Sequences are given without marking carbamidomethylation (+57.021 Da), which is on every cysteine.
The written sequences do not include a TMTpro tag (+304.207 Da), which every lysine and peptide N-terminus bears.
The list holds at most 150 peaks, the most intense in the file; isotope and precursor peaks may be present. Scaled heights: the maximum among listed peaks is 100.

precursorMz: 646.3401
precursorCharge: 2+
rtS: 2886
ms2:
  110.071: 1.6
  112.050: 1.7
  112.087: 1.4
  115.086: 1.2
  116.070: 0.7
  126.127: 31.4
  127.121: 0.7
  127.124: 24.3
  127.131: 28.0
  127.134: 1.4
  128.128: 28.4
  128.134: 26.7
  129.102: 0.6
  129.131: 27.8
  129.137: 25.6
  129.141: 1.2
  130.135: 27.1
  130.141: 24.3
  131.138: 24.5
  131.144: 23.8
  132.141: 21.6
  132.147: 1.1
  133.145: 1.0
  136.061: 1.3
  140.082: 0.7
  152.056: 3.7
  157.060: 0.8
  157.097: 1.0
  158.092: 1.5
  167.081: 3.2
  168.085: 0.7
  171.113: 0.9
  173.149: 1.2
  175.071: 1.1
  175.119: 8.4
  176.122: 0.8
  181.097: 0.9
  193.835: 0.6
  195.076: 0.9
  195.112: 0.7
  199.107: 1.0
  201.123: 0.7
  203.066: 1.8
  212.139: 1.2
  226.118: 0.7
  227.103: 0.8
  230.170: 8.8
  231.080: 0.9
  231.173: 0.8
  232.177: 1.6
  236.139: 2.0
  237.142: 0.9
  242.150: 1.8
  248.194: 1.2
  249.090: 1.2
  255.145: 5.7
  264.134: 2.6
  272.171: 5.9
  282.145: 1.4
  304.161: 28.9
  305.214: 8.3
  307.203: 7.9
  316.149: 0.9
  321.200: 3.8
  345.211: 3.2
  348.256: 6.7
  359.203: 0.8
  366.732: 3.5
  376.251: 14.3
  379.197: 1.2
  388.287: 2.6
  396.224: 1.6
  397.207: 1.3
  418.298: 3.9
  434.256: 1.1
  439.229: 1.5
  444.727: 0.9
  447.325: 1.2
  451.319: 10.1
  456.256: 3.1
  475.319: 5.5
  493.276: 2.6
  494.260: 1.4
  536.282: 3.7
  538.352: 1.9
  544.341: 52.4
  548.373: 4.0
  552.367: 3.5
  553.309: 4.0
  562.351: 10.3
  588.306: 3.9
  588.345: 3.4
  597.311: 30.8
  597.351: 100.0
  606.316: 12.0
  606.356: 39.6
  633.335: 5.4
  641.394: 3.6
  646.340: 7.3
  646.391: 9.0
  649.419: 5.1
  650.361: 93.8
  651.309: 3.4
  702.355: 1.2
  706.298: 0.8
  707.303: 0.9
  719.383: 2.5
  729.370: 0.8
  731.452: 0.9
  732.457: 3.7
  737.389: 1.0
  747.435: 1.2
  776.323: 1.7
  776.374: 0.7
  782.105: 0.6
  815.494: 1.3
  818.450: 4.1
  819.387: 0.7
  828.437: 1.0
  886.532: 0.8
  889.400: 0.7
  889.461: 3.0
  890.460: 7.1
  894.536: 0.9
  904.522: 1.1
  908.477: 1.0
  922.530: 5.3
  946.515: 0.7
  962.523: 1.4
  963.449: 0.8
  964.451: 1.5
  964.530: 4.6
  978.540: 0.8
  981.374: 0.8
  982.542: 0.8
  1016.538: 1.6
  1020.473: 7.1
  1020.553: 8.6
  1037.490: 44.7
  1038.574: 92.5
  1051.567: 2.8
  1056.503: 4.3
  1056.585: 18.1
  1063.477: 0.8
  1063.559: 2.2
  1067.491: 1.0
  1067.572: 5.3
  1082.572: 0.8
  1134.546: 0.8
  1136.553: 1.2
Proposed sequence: AVS(ph)PPPSPR (prob. 0.99)
Elemental formula: C48[13C]7H92N13[15N]2O18P
Error: -0.1 ppm
Source protein: Trinucleotide repeat-containing gene 18 protein (Tnrc18, Q80WC3)
Protein's organism: Mus musculus
Order not fixed by the main ion series: none
Peak labels: 112.087 = imm R-NH3; 126.127 = tag reporter; 127.121 = tag reporter; 127.124 = tag reporter; 127.131 = tag reporter; 127.134 = tag reporter; 128.128 = tag reporter; 128.134 = tag reporter; 129.131 = tag reporter; 129.137 = tag reporter; 129.141 = tag reporter; 130.135 = tag reporter; 130.141 = tag reporter; 131.138 = tag reporter; 131.144 = tag reporter; 132.141 = tag reporter; 132.147 = tag reporter; 133.145 = tag reporter; 158.092 = y1-NH3; 175.119 = y1; 176.122 = y1 iso1; 195.112 = int PP; 255.145 = y2-NH3; 264.134 = int PPS-H2O; 272.171 = y2; 282.145 = int PPS; 305.214 = whole tag; 348.256 = a1; 359.203 = y3; 376.251 = b1; 379.197 = int PPPS; 439.229 = y4-NH3; 447.325 = a2; 456.256 = y4; 475.319 = b2; 536.282 = y5-NH3; 544.341 = b3-H3PO4; 553.309 = y5; 597.351 = precursor-H3PO4²⁺; 633.335 = y6-NH3; 641.394 = b4-H3PO4; 646.340 = precursor²⁺; 650.361 = y6; 719.383 = y7-H3PO4; 818.450 = y8-H3PO4; 922.530 = b7-H3PO4

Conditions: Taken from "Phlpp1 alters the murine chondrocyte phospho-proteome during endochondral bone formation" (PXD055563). Organism of origin: Mus musculus. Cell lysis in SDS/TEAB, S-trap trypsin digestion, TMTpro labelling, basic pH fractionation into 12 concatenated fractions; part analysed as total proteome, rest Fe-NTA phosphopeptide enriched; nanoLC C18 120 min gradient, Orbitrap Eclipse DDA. The sample was digested using trypsin.